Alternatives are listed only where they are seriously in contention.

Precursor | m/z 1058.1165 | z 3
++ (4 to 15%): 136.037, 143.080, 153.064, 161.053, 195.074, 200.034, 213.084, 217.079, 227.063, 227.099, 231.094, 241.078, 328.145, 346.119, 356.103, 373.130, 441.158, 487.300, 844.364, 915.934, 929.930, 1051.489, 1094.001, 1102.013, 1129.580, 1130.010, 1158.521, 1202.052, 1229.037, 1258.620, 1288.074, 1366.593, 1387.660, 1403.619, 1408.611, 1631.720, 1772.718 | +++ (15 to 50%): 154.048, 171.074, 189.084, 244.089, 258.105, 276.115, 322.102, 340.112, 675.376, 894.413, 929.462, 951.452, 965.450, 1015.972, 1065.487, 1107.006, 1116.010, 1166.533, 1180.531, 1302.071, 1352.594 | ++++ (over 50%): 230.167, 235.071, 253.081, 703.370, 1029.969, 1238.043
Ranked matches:
1. SEEK[TMT6plex]PETVEEEDRAAEATEDQETSM[Oxidation]S [near certain]
Modified residues: a TMT 6/10/11-plex tag on K4 and oxidation on M25 | Chemical formula: C123[13C]4H203N32[15N]O59S | Monoisotopic mass: 3171.3724 Da | Species: Mus musculus | Measured neutral mass: 3171.328 Da | Residues the ladder does not order: S1-E2, P5-E6, T7-V8, E11-D12, M25-S26
Interpreted peaks: 143.080 [internal AA] | 189.084 [a2] | 213.084 [internal ET-H2O] | 217.079 [b2] | 227.099 [internal PE] | 230.167 [intact tag] | 231.094 [internal ET] | 235.071 [y2-H2O] | 244.089 [internal DQ] | 253.081 [y2] | 258.105 [internal QE] | 276.115 [y3-CH4SO] | 322.102 [y3-H2O] | 328.145 [internal PET] | 340.112 [y3] | 346.119 [b3] | 373.130 [internal EDQ] | 441.158 [y4] | 487.300 [internal EK[TMT6plex]] | 675.376 [a4] | 703.370 [b4] | 894.413 [b13++] | 929.462 [b6] | 929.930 [b14++] | 965.450 [b15++] | 1029.969 [b16++] | 1065.487 [b17++] | 1107.006 [b18-H2O++] | 1116.010 [b18++] | 1129.580 [b8] | 1180.531 [b19++] | 1229.037 [b20-H2O++] | 1238.043 [b20++] | 1258.620 [b9] | 1302.071 [b21++] | 1366.593 [b22++] | 1387.660 [b10] | 1408.611 [b23-NH3++] | 1631.720 [b12]

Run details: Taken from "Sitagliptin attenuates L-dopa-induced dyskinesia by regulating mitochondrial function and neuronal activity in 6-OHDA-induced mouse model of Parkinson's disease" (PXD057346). The sample originates from Mus musculus. Sample conditions: run type: fraction series; material: striatum; mixed conditions: vehicle + L-dopa and sitagliptin + L-dopa; fraction: fraction 01. The sample was digested using trypsin. Mass spectrometer Orbitrap Exploris 240, fragmentation HCD.